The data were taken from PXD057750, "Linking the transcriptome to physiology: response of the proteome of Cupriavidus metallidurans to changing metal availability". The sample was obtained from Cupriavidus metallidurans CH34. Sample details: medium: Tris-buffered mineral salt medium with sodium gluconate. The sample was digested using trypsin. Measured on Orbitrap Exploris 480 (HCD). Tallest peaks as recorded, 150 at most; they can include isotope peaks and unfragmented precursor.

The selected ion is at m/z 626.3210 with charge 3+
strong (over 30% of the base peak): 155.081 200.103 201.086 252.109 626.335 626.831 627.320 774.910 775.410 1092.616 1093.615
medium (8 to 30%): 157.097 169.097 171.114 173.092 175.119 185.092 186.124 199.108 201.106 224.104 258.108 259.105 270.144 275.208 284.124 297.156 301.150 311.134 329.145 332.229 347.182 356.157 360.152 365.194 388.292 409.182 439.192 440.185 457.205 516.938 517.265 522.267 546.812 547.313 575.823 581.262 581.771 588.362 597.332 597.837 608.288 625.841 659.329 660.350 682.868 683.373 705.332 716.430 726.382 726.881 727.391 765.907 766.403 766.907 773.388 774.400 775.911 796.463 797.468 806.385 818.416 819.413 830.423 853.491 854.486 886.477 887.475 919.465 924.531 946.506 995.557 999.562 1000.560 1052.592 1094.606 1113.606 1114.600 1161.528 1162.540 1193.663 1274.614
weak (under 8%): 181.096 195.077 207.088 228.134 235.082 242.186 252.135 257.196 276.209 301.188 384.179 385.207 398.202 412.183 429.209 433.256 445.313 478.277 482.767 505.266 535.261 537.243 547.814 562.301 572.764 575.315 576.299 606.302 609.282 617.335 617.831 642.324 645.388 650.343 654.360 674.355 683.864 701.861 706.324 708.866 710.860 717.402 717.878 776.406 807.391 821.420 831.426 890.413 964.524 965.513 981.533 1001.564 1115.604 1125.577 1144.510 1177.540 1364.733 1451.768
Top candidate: AGAEPSGNTPAQHAAEIKK
Confidence in the match: 99%
Modifications: none
Elemental formula: C79H129N25O28
Monoisotopic mass: 1875.9439 Da
Precursor error: -1.4 ppm
Intensity explained: 42%
Cleavages seen: 12 of 18
Source protein: Extra-cytoplasmic Solute Receptor protein (bug, Q1LR19)
Taxon: Cupriavidus metallidurans
Neutral mass: 1875.941 Da
Cleavage: one end was not made by the enzyme
Residues whose order the peaks leave open: A1-A3, H13-E16
Peaks accounted for: 200.103 is b3, 201.106 is b3 M+1, 252.135 is TPA-H2O internal, 257.196 is y2-H2O, 258.108 is GAE internal, 259.105 is SGN internal, 270.144 is TPA internal, 275.208 is y2, 276.209 is y2 M+1, 297.156 is PAQ internal, 301.150 is a4, 311.134 is b4-H2O, 329.145 is b4, 356.157 is PSGN internal, 360.152 is SGNT internal, 385.207 is AAEI internal, 388.292 is y3, 398.202 is TPAQ internal, 409.182 is HAAE internal, 457.205 is PSGNT internal, 546.812 is y10^2, 547.313 is y10^2 M+1, 547.814 is y10^2 M+2, 597.332 is y11^2, 597.837 is y11^2 M+1, 654.360 is y12^2, 674.355 is y13-NH3^2, 682.868 is y13^2, 683.373 is y13^2 M+1, 717.878 is y14-NH3^2, 726.382 is y14^2, 726.881 is y14^2 M+1, 765.907 is y15-H2O^2, 766.403 is y15-NH3^2, 766.907 is y15-NH3^2 M+1, 774.910 is y15^2, 775.410 is y15^2 M+1, 775.911 is y15^2 M+2, 776.406 is y15^2 M+3, 796.463 is y7, 797.468 is y7 M+1, 830.423 is y16-H2O^2, 924.531 is y8, 995.557 is y9, 1092.616 is y10, 1093.615 is y10 M+1, 1193.663 is y11, 1364.733 is y13, 1451.768 is y14